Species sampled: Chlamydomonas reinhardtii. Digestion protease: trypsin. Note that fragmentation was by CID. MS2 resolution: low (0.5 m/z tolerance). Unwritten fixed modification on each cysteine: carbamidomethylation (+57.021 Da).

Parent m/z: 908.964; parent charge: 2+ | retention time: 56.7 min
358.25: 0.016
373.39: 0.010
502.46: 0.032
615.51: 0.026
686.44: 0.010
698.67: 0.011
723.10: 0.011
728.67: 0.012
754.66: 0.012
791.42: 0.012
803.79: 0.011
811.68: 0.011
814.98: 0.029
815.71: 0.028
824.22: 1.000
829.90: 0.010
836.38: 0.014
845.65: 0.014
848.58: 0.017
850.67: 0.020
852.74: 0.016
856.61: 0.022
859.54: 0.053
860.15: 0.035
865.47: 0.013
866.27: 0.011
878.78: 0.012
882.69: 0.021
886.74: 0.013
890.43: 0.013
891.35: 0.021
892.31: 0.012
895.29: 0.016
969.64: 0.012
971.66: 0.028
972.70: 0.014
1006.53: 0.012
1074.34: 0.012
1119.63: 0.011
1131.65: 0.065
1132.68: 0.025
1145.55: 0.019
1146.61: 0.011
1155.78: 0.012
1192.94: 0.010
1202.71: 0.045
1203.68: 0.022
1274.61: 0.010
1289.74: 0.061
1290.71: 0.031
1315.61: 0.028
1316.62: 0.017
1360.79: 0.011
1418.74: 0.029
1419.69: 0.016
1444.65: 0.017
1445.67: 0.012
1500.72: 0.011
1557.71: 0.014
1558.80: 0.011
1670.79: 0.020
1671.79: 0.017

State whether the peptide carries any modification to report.
None to report.

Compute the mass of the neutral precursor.
It comes to 1815.913 Da, via (m/z − 1.00728) × 2.

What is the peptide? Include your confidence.
GIPMESACDQLIELIK, 0.99

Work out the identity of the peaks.
502.46: y4
615.51: y5
814.98: y14-H2O++
824.22: y14++
856.61: y7
971.66: y8
972.70: y8 iso1
1131.65: y9
1132.68: y9 iso1
1289.74: y11
1290.71: y11 iso1
1315.61: b12
1316.62: b12 iso1
1418.74: y12
1419.69: y12 iso1

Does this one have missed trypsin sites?
No missed cleavages.

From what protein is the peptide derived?
4-hydroxy-3-methylbut-2-en-1-yl diphosphate synthase (ferredoxin), chloroplastic (HDS, Q4VKB7), residues 645 to 660 (not unique: other genes encoding it, 1).